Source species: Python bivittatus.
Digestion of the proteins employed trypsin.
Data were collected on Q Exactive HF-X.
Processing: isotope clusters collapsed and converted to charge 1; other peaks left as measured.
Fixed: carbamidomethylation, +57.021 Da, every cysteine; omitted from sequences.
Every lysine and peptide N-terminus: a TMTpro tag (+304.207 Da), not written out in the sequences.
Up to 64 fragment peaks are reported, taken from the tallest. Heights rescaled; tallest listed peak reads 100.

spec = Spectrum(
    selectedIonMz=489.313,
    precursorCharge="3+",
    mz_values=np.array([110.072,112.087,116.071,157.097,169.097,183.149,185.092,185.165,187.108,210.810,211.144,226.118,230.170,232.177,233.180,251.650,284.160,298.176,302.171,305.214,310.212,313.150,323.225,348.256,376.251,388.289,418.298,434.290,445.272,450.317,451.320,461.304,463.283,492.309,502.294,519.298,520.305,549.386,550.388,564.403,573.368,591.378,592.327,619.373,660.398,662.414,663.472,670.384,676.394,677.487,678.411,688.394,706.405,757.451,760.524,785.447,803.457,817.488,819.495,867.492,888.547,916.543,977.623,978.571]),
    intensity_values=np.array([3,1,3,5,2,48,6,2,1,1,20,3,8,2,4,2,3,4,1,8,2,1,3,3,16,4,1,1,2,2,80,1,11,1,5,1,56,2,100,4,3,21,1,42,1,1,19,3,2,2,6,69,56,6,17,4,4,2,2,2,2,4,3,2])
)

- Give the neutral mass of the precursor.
  1464.917 Da [(m/z − 1.00728) × 3].

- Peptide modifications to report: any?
  No, nothing to report.

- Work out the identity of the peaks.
    157.097 int(GV)
  169.097 int(VS-H2O)
  183.149 int(PI-CO)
  185.092 int(SP)
  187.108 int(VS)
  211.144 int(PI)
  284.160 int(VSP)
  298.176 int(SPI)
  305.214 whole tag
  310.212 int(PIV)
  348.256 a1
  376.251 b1
  434.290 y1-NH3
  445.272 b2-H2O
  451.320 y1
  463.283 b2
  492.309 a3
  502.294 b3-H2O
  520.305 b3
  550.388 y2
  591.378 a4
  619.373 b4
  663.472 y3
  678.411 a5
  688.394 b5-H2O
  706.405 b5
  760.524 y4
  785.447 b6-H2O
  803.457 b6
  888.547 a7
  916.543 b7

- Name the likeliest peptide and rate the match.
  * ASGVSPIVK | near certain, 99%

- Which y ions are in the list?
  y1, y2, y3 and y4.

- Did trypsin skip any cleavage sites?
  Zero missed sites.

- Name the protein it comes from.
  Basement membrane-specific heparan sulfate proteoglycan core protein (HSPG2, A0A9F5JAX4), residues 2330 to 2338.